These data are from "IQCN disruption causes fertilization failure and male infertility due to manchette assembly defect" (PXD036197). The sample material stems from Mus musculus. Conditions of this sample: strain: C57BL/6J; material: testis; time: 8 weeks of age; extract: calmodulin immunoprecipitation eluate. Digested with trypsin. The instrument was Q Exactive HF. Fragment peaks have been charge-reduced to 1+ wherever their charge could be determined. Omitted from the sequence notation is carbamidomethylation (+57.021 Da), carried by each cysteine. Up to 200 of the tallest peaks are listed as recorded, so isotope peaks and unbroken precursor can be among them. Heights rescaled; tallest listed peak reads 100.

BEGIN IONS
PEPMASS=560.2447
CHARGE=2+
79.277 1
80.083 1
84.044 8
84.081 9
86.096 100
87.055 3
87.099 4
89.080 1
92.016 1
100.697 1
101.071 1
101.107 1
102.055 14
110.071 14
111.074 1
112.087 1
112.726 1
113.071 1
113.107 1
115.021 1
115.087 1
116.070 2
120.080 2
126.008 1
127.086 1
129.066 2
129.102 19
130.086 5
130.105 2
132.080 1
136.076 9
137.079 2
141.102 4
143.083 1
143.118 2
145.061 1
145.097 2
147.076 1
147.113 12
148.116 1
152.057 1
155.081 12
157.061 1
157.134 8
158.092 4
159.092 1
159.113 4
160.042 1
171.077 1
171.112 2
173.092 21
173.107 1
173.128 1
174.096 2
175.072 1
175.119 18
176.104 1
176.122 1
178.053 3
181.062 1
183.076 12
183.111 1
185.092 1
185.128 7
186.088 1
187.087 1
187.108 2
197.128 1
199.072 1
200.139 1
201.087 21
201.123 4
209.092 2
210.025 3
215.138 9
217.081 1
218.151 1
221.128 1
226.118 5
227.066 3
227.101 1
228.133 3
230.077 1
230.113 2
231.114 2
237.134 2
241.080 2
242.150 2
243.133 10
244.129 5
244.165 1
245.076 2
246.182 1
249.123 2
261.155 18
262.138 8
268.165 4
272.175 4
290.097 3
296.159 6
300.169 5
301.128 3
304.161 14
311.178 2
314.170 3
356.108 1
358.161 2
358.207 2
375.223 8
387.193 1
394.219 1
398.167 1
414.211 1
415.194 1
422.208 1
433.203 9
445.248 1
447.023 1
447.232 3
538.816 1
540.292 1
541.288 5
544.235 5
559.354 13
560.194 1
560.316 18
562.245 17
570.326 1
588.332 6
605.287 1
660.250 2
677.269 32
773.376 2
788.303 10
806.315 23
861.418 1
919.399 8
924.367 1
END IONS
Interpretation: EALEDEEER
Match probability: 99%
Monoisotopic mass: 1118.4728 Da | Precursor mass error: +1.9 ppm | Matched intensity: 55% | Bond coverage: 7 of 8 | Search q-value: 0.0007 | Organism: Mus musculus | Order not shown by the fragments: E1-A2
What each peak is:
y1 +R: 175.119
y2 +E: 304.161
y3 +E: 433.203
y4 +E: 562.245
y5 +D: 677.269
y6 +E: 806.315
y7 +L: 919.399
b2 +EA: 201.087
b3 +L: 314.170
y1-NH3: 158.092
y3-H2O: 415.194
y4-H2O: 544.235
y5-NH3: 660.250
y6-H2O: 788.303
b2-H2O: 183.076
b3-H2O: 296.159
a1: 102.055
a2: 173.092
AL-CO internal: 157.134
AL internal: 185.128
LE-CO internal: 215.138
ED-CO internal: 217.081
ED-H2O internal: 227.066
LE internal: 243.133
ED internal: 245.076
LED internal: 358.161
immonium E-H2O: 84.044
immonium L/I: 86.096
immonium R-NH3: 112.087
immonium L/I isotope: 87.099
a2 isotope: 174.096
y1 isotope: 176.122